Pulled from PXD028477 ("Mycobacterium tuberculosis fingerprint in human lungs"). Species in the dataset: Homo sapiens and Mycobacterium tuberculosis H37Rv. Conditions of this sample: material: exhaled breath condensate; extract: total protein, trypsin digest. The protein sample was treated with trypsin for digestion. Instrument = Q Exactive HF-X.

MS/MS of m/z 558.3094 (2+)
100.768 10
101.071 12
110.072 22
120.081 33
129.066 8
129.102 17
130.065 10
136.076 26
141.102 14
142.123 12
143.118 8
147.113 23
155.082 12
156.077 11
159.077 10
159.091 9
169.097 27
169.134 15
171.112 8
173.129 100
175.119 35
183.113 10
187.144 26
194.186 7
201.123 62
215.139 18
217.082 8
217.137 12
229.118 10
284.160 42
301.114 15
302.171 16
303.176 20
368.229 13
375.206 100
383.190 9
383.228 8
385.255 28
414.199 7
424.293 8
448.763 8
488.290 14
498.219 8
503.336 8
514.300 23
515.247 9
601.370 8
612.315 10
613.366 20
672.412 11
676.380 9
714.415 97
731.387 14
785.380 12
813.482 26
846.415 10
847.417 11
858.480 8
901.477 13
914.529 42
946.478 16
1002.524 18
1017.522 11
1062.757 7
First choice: ITDNALIPMK (prob. 0.99)
Modified residues: none; Chemical formula: C49H86N12O15S; Precursor error: -1.2 ppm; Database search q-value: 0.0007; Protein's organism: Mycobacterium tuberculosis; Measured neutral mass: 1114.604 Da; Order taken from the database: D3-N4, P8-M9
Fragment assignments: 147.113 is y1 | 375.206 is y3 | 488.290 is y4 | 601.370 is y5 | 672.412 is y6 | 901.477 is y8 | 1002.524 is y9 | 215.139 is b2 | 515.247 is b5 | 129.102 is y1-H2O | 498.219 is b5-NH3 | 187.144 is a2 | 302.171 is a3 | 301.114 is int. DNA | 414.199 is int. DNAL